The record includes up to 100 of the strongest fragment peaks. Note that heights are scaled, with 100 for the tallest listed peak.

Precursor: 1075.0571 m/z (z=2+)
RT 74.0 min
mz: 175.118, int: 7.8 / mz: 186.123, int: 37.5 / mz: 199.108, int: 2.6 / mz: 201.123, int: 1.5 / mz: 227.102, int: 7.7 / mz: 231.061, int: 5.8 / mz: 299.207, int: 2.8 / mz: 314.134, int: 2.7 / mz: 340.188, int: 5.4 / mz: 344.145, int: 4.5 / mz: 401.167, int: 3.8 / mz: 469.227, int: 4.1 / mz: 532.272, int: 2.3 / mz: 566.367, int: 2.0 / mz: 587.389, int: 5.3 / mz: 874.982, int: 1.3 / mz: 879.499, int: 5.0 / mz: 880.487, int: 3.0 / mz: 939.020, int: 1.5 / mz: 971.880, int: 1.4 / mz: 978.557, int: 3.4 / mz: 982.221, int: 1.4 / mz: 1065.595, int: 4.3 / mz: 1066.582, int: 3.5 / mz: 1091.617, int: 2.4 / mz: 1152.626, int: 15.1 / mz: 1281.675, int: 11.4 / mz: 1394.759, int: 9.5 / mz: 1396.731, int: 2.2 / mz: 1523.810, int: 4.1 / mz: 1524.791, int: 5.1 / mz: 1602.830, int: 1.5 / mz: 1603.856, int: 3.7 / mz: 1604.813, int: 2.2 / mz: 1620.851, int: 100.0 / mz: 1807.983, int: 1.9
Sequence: DDLGKPELESSVYEVSLLR, 99%
Calculated mass: 2148.0950 Da | Matched intensity: 87% | Cleavages seen: 13 of 18 | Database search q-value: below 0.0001 | Precursor neutral mass: 2148.100 Da | Residues the ladder does not order: Y13-E14, V15-L18
Fragment assignments:
mz,ion
175.118,y1
587.389,y5
879.499,y7
978.557,y8
1065.595,y9
1152.626,y10
1281.675,y11
1394.759,y12
1523.810,y13
1620.851,y14
874.982,y15²⁺
231.061,b2
344.145,b3
401.167,b4
1602.830,y14-H2O
186.123,int. GK
199.108,int. PE-CO
201.123,int. SL
227.102,int. PE
299.207,int. LGK
340.188,int. PEL
469.227,int. PELE

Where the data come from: Sample source (organism): Arabidopsis thaliana. Sample conditions: strain: Col-0; material: roots; treatment: naphthyl acetic acid; dose: 5 µM; time: 3 days after treatment (17 days growth); medium: 0.3x Murashige and Skoog, 1% sucrose, liquid; extract: anti-GFP co-immunoprecipitation of crosslinked microsomes. Cleaved with trypsin. The peptides were measured on Q Exactive.